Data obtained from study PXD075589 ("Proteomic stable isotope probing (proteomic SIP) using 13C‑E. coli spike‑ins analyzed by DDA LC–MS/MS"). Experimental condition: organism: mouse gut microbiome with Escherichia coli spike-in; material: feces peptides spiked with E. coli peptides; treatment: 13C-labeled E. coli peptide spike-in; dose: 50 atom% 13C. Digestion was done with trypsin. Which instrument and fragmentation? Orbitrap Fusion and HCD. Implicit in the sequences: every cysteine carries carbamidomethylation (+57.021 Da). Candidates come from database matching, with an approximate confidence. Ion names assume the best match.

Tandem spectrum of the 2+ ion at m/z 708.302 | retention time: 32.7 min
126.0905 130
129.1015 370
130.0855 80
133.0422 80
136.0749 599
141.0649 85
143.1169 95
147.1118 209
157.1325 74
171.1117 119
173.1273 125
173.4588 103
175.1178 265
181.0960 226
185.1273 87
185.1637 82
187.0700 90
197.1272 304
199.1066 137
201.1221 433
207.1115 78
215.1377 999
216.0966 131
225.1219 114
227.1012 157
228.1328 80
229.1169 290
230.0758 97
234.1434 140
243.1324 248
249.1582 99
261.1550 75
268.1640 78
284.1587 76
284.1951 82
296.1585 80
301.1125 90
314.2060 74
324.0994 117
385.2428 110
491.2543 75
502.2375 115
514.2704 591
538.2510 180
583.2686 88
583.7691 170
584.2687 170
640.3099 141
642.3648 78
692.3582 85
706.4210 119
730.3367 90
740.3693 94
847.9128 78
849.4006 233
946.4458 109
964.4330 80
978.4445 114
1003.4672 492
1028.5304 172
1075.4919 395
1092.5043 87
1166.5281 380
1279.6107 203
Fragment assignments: y1 +K = 147.11, y2 +S = 234.14, y5 +AYD = 583.27, y6 +F = 730.34, y8 +AY = 964.43, b2 +YC = 324.10, y1-H2O = 129.10, y1-NH3 = 130.09, imm(C(cam)) = 133.04, imm(Y) = 136.07
Proposed sequence: YCQAYFAYDSK
Probability: 0.99
Close rivals: none
Elemental formula: C65H86N14O20S | Calculated mass: 1414.5864 Da | Explained intensity: 16% | Cleavages seen: 6 of 10 | Order not shown by the fragments: Y1-C2, A4-Y5, A7-D9